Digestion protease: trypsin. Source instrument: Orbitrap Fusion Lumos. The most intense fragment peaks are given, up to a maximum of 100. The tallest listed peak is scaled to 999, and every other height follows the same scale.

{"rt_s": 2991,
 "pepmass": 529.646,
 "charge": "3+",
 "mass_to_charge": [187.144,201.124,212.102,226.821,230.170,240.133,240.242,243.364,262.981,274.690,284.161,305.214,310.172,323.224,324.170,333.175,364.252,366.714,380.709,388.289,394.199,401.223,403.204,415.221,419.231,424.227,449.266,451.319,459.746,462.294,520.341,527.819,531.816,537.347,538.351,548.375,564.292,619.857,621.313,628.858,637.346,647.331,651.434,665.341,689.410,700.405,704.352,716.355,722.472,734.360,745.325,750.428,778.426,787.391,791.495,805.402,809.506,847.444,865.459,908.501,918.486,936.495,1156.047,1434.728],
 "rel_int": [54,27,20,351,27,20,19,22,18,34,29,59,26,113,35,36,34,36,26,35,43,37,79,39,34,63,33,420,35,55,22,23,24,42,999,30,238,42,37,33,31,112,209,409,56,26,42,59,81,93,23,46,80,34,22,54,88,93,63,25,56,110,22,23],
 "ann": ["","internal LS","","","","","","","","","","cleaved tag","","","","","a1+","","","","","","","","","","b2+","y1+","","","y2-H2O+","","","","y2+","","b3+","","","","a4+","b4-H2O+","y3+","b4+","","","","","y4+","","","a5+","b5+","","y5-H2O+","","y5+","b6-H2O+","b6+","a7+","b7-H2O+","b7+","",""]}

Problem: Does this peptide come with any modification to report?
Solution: Yes, the peptide has a TMTpro tag on the N-terminus and a TMTpro tag on K10.

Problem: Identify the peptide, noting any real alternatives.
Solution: [TMTpro]-SGDTLSAISK[TMTpro] - 99%

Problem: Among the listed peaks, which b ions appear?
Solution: b2, b3, b4, b5, b6 and b7.

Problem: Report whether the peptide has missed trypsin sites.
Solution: None were missed.

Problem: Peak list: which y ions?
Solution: y1, y2, y3, y4 and y5.

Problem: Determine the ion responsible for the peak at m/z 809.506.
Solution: The ion at m/z 809.506 is y5+, corresponding to the last 5 residues (SAISK), charge 1+.